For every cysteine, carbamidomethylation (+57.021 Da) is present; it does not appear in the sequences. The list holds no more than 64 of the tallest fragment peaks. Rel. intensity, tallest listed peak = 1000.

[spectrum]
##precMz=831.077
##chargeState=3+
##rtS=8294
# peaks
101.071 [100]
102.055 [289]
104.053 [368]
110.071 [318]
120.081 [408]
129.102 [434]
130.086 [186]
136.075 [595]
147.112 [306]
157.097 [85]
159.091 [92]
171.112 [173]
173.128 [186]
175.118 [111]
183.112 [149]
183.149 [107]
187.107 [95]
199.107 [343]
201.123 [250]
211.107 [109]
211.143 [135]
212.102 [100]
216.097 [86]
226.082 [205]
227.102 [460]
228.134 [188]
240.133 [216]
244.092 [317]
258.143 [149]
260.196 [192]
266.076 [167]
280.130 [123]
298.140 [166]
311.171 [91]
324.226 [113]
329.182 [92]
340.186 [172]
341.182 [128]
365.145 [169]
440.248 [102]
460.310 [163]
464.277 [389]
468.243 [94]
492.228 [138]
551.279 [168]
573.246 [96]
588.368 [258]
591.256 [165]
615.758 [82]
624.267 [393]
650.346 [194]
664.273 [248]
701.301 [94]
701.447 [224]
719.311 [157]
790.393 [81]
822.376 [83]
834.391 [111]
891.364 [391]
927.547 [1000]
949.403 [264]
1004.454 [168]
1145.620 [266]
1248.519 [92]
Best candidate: TPMGGFQGDLNEVSMPELGATVIK
Certainty: 0.99
Other contenders: none in contention
Matched intensity: 49%; Neutral mass: 2490.209 Da
Interpreted peaks: y9 927.547; y1-H2O 129.102; imm. F 120.081; b9 891.364; y9^2 464.277; imm. M 104.053; b2 199.107; y1 147.112; imm. E 102.055; y11 1145.620; y6 588.368; y7 701.447; y2 260.196; y1-NH3 130.086; a2 171.112; internal PEL 340.186; b10 1004.454; b6 591.256; y4 460.310; b7 719.311; imm. Q 101.071; b6-H2O 573.246; internal PELGA 468.243; b7-H2O 701.301; internal GATV 329.182

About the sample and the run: Proteins were cut into peptides with trypsin. Recorded with HCD fragmentation (instrument: Q Exactive).